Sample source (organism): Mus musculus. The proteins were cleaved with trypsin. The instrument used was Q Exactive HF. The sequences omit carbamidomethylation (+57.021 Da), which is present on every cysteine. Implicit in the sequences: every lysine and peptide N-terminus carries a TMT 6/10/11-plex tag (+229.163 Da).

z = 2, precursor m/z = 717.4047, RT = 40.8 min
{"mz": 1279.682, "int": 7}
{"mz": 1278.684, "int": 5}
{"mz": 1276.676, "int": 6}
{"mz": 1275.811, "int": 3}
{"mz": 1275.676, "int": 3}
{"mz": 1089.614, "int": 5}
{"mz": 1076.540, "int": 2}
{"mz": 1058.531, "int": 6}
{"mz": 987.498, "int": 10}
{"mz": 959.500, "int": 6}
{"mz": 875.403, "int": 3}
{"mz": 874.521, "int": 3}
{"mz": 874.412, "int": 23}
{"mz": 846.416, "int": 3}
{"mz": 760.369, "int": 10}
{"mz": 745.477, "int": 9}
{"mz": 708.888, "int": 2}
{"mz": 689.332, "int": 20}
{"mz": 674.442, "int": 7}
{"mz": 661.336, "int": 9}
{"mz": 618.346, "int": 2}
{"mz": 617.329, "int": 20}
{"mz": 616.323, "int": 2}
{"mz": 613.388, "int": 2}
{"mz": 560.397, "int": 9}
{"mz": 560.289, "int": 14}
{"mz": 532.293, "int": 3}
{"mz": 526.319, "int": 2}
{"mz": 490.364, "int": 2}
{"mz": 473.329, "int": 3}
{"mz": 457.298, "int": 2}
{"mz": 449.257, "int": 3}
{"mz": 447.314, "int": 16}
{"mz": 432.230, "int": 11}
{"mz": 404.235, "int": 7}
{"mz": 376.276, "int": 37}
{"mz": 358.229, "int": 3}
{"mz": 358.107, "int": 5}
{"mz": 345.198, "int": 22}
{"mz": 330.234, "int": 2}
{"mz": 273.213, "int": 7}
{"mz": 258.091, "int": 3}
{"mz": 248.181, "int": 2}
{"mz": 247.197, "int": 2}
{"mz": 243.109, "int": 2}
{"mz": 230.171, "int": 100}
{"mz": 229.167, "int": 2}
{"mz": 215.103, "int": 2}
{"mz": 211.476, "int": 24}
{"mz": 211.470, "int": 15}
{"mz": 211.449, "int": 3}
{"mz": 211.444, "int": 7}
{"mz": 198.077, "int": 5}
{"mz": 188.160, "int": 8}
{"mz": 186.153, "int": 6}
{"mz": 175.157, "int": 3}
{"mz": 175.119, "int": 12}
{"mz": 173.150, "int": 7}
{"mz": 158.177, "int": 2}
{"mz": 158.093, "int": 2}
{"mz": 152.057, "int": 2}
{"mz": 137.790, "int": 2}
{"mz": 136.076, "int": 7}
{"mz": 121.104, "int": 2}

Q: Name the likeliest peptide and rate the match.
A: DSQEANLAK
Match probability: 0.99

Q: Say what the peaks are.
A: 376.276 y1, 447.314 y2, 560.397 y3, 674.442 y4, 745.477 y5, 874.521 y6, 1089.614 y8, 345.198 b1, 432.230 b2, 560.289 b3, 689.332 b4, 760.369 b5, 874.412 b6, 987.498 b7, 1058.531 b8, 404.235 a2, 532.293 a3, 661.336 a4, 846.416 a6, 959.500 a7, 708.888 p-NH3^2+, 230.171 tag ion

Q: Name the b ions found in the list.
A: b1, b2, b3, b4, b5, b6, b7 and b8.

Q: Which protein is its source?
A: Emopamil-binding protein-like (Ebpl, Q9D0P0), residues 195 to 203.